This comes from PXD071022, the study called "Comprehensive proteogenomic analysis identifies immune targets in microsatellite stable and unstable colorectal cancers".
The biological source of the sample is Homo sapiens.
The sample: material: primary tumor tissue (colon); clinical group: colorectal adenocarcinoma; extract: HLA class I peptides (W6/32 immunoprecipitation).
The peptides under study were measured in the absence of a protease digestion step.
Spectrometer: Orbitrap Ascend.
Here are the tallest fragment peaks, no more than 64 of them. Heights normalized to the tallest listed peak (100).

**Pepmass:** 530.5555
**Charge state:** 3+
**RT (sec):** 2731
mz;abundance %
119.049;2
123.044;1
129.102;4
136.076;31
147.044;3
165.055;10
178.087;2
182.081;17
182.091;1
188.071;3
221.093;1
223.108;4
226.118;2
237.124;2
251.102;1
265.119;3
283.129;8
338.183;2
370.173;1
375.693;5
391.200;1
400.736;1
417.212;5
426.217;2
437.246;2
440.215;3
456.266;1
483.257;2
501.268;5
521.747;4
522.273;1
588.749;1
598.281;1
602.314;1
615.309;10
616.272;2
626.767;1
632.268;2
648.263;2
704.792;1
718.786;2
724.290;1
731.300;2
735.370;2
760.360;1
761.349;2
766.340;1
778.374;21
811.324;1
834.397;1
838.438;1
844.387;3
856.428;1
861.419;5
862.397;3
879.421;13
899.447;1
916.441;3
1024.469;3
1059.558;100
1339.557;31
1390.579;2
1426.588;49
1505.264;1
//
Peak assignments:
  182.081 y1 +Y
  338.183 y2 +R
  616.272 y4 +YD
  731.300 y5 +D
  626.767 y9^2
  1339.557 y10 +S
  1426.588 y11 +S
  251.102 b2 +YS
  704.792 b11^2
  1390.579 b11-H2O
  223.108 a2
  136.076 imm. Y
Top candidate: YSSSRYDDYDRY
Confidence: 99%
Modifications: none
Chemical formula: C69H92N18O26
Calculated monoisotopic mass: 1588.6430 Da
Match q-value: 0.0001
Protein match: Serine/arginine-rich splicing factor 10 (SRSF10, O75494)
Neutral mass: 1588.645 Da
Order taken from the database: S4-D7, Y9-D10